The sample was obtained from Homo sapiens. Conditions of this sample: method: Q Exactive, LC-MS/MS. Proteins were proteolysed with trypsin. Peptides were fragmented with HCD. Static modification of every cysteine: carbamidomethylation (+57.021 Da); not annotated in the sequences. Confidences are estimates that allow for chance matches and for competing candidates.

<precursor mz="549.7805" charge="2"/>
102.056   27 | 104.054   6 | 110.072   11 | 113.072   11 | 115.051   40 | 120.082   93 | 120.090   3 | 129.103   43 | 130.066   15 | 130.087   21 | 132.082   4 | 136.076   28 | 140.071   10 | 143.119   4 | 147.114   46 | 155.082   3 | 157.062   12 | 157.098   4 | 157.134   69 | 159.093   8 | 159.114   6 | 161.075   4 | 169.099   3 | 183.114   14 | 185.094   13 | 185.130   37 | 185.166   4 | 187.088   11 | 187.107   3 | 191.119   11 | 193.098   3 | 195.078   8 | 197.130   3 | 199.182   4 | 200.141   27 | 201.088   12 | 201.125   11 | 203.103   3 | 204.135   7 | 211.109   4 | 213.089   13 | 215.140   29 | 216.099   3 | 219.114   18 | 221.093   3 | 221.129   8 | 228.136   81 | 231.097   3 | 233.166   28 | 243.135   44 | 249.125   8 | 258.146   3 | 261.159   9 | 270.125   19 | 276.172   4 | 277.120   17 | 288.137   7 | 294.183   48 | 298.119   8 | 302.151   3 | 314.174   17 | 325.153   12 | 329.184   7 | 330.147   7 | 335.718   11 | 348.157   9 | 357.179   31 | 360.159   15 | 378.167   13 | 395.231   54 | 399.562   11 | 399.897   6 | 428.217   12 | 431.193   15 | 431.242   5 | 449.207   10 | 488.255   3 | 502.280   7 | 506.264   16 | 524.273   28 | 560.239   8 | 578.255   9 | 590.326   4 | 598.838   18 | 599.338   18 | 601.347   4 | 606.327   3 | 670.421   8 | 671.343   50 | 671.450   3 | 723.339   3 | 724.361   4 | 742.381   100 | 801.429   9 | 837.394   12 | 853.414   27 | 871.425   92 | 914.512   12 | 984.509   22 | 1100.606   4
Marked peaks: y6 742.381, imm(F) 120.082, y7 871.425, b2 228.136, y3 395.231, y5 671.343, y2 294.183, y1 147.114, int LE 243.135, y1-H2O 129.103, b1 115.051, b3 357.179, int LE-CO 215.140, y4 524.273, y7-H2O 853.414, imm(E) 102.056, a2 200.141, y8 984.509, y1-NH3 130.087, int AF 219.114, int LEA 314.174, int FE 277.120, y4-H2O 506.264, int FET-H2O 360.159, int FET 378.167, int EA 201.088, b4 428.217, int AF-CO 191.119, int AFET 449.207, int EAF 348.157, int TF 249.125, int TF-CO 221.129, a3 329.184, int EAF-H2O 330.147, y2-H2O 276.172
Top candidate: [+43.0058]-ALEAFETFK - secure, 99%
PTMs: carbamylation on the N-terminus | Elemental formula: C51H75N11O16 | Monoisotopic mass: 1097.5393 Da | Precursor mass error: +6.5 ppm | Intensity explained: 64% | Backbone bonds with an ion: 8 of 8 | Source protein: Sorbitol dehydrogenase (SORD, Q00796) | Species: Homo sapiens | Observed mass: 1097.546 Da
Probable co-eluting peptide: ETGMESVIEAVAHFK/3 at m/z 549.94, with b2 231.097, y3 431.242, y4 502.280, y5 601.347, y7 801.429, y8 914.512